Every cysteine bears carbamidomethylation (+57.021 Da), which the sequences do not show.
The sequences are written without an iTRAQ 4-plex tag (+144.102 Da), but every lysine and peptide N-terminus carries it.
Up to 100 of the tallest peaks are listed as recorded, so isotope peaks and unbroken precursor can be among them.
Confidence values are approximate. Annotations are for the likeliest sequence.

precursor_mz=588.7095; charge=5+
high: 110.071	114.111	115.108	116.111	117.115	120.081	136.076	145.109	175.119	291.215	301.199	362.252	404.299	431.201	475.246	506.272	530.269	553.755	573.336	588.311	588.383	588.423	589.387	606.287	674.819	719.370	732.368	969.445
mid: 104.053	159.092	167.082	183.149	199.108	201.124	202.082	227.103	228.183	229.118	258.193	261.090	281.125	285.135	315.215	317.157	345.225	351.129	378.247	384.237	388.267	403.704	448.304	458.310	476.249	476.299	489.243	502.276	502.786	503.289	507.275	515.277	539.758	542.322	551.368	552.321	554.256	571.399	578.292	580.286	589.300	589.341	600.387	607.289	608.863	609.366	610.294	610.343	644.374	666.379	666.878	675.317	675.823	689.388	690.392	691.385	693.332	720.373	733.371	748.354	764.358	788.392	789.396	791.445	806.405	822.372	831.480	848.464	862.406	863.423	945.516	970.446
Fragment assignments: 110.071 = imm(H), 114.111 = tag reporter, 115.108 = tag reporter, 116.111 = tag reporter, 117.115 = tag reporter, 120.081 = imm(F), 136.076 = imm(Y), 145.109 = tag ion, 175.119 = y1, 317.157 = b2, 431.201 = b3, 489.243 = y4-NH3, 502.276 = a4, 502.786 = y7^2, 503.289 = LEFL internal, 506.272 = y4, 507.275 = y4+i, 530.269 = b4, 552.321 = y8^2, 553.755 = b8^2, 554.256 = b8^2+i, 600.387 = DLVK internal, 608.863 = y9^2, 609.366 = y9^2+i, 610.294 = b9^2, 666.379 = y10^2, 666.878 = y10^2+i, 674.819 = b10^2, 675.317 = b10^2+i, 675.823 = b10^2+2i, 693.332 = b5, 732.368 = y6, 733.371 = y6+i, 748.354 = b11^2, 822.372 = b6, 862.406 = b13^2, 969.445 = b7, 970.446 = b7+i
Candidates, best first:
#1 GDNVYEFHLEFLDLVKPEPAYR 0.99
Precursor mass error: +0.1 ppm
Intensity explained: 44%
Bond coverage: 17 of 21
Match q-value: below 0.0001
Protein match: Very-long-chain (3R)-3-hydroxyacyl-CoA dehydratase 3 (Hacd3, Q8K2C9)
Taxon: Mus musculus
Residues whose order the peaks leave open: G1-D2, P17-E18, P19-Y21

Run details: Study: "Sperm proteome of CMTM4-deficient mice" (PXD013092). The sample was obtained from Mus musculus. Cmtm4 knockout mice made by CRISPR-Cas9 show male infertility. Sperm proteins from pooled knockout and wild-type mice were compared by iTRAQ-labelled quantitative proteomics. Conditions of this sample: material: sperm; itraq mix: Cmtm4 knockout and wild type. Proteolysis: trypsin. What were the spectra measured on? Q Exactive.